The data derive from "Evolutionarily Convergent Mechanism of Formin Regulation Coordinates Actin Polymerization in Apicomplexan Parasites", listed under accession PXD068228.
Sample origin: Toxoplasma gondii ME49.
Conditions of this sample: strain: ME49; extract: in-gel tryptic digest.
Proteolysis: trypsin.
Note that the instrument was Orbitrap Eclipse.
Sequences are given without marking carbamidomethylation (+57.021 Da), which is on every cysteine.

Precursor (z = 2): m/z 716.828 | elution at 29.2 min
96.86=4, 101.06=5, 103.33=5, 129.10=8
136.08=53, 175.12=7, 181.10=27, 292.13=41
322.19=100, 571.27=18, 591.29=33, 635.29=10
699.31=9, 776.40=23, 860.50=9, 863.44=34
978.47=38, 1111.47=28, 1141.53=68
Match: YQYDSGKGPDFR
Est. probability: 99%
Modifications: none
Elemental formula: C64H89N17O21
Intensity explained: 85%
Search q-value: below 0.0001
Protein's organism: Toxoplasma gondii
Ion assignments:
136.08	immonium Y
175.12	y1
292.13	b2
322.19	y2
571.27	y10++
591.29	y5
776.40	y7
863.44	y8
978.47	y9
1111.47	b10
1141.53	y10